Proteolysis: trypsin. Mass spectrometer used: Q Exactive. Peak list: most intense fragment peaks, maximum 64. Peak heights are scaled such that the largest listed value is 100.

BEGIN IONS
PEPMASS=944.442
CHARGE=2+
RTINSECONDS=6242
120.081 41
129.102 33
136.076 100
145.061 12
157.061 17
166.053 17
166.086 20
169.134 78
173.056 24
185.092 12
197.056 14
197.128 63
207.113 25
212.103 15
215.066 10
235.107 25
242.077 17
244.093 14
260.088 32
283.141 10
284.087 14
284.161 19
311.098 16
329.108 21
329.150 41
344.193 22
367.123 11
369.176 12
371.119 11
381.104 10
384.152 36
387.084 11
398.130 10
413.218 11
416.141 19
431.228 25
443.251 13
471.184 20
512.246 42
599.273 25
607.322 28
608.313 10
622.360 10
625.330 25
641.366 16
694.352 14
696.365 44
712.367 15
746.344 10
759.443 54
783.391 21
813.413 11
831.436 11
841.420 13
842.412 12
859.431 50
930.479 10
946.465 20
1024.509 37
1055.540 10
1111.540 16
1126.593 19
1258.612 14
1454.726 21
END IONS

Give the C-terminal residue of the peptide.
Phenylalanine, written F.

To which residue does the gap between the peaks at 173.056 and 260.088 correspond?
The interval measures 87.032 and matches serine (S), residue mass 87.032.

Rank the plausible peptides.
GDSSSPVFSPNGDKLAYF
P(correct): 99%
Not ruled out: -

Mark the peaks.
166.09 [y1+], 329.15 [y2+], 641.37 [y5+], 813.41 [y7+], 1024.51 [y9+], 1111.54 [y10+], 1258.61 [y11+], 1454.73 [y13+], 173.06 [b2+], 260.09 [b3+], 242.08 [b3-H2O+], 329.11 [b4-H2O+], 416.14 [b5-H2O+], 145.06 [a2+], 284.16 [int(SPV)], 384.15 [int(PNGD)], 431.23 [int(SPVF)], 512.25 [int(PNGDK)], 625.33 [int(PNGDKL)], 120.08 [imm(F)], 136.08 [imm(Y)]